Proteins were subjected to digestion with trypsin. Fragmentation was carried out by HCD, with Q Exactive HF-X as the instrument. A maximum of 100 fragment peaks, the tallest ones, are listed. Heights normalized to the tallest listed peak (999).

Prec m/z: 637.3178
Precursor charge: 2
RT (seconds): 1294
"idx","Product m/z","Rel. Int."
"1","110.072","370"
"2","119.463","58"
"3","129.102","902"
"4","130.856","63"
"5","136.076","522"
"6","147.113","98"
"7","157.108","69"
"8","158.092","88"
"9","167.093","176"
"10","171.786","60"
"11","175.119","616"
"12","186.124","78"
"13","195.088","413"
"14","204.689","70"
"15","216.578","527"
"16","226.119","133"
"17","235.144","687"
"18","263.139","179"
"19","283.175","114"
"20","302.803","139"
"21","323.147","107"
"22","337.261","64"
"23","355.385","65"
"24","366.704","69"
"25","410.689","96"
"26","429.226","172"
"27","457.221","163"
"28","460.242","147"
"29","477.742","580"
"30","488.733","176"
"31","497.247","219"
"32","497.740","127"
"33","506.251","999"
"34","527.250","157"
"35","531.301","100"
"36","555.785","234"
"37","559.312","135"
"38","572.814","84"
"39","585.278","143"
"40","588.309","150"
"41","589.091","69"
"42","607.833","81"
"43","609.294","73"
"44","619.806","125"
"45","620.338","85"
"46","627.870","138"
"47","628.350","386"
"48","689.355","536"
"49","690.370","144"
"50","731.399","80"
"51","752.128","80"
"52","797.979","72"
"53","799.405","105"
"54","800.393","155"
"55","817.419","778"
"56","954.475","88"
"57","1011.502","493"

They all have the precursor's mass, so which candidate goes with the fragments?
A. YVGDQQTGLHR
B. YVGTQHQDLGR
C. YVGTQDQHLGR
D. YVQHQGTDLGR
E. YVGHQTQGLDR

E: YVGHQTQGLDR. Matched b and y ions per candidate: 7 for A, 9 for B, 7 for C, 6 for D and 12 for E.

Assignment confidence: very high, 99%
Peaks accounted for: 110.072 = Imm-H | 136.076 = Imm-Y | 157.108 = y1-H2O | 158.092 = y1-NH3 | 167.093 = GH-CO internal | 175.119 = y1 | 195.088 = GH internal | 235.144 = a2 | 263.139 = b2 | 323.147 = GHQ internal | 429.226 = a4 | 457.221 = b4 | 477.742 = y8²⁺ | 497.247 = y9-H2O²⁺ | 497.740 = y9-NH3²⁺ | 506.251 = y9²⁺ | 555.785 = y10²⁺ | 585.278 = b5 | 588.309 = y5 | 689.355 = y6 | 799.405 = y7-H2O | 800.393 = y7-NH3 | 817.419 = y7 | 954.475 = y8 | 1011.502 = y9